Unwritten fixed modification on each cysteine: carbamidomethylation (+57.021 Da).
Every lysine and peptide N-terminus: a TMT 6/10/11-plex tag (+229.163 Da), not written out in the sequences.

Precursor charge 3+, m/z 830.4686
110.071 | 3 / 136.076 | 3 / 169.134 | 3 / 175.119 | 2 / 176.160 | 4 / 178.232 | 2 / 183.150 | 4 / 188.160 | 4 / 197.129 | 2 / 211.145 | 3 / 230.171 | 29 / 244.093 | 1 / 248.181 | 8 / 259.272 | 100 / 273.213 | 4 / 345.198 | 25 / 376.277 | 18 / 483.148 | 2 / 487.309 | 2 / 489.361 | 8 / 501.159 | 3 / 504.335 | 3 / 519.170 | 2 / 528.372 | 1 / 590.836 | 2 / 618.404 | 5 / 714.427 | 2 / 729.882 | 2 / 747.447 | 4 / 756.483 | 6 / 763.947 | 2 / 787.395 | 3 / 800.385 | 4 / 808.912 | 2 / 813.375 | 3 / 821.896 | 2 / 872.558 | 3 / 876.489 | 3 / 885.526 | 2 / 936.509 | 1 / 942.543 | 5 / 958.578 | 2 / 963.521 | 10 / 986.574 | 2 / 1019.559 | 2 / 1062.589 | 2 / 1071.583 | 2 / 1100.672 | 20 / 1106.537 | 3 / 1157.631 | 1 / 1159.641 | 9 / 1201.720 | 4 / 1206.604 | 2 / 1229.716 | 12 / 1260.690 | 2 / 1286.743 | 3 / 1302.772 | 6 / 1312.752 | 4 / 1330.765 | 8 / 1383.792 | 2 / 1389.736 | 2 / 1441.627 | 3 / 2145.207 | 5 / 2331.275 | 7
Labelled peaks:
y1 +K: 376.277
y2 +L: 489.361
y3 +E: 618.404
y4 +E: 747.447
y5 +E: 876.489
y6 +S: 963.521
y7 +V: 1062.589
y8 +P: 1159.641
y9 +T: 1260.690
y10 +E: 1389.736
y15: 2145.207
b1 +N[+0.9840]: 345.198
b4 +GIK: 872.558
b6 +LD: 1100.672
b7 +E: 1229.716
b8 +T: 1330.765
b10^2+ +PV: 763.947
b13^2+ +SEE: 936.509
b8-H2O: 1312.752
a3: 487.309
a7: 1201.720
a8: 1302.772
int GIK: 528.372
whole tag: 230.171
Best hit: N[+0.9840]GIKLDETPVSEEELK - 0.99
PTMs: deamidation on N1; Molecular formula: C101[13C]12H188N21[15N]3O37; Share of listed intensity explained: 46%; Bond coverage: 12 of 15; Protein match: D-alanine aminotransferase (dat, O07597); Organism: Bacillus subtilis; Measured neutral mass: 2488.384 Da; Order not fixed by the main ion series: G2-K4, L5-D6

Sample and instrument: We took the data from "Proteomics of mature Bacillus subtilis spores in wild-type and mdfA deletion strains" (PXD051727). Biological source: Bacillus subtilis PY79. Sample details: strain: PY79; material: mature spores; extract: high pH reversed-phase peptide fraction; fraction: 1. The digestion used trypsin. Recorded on Orbitrap Fusion.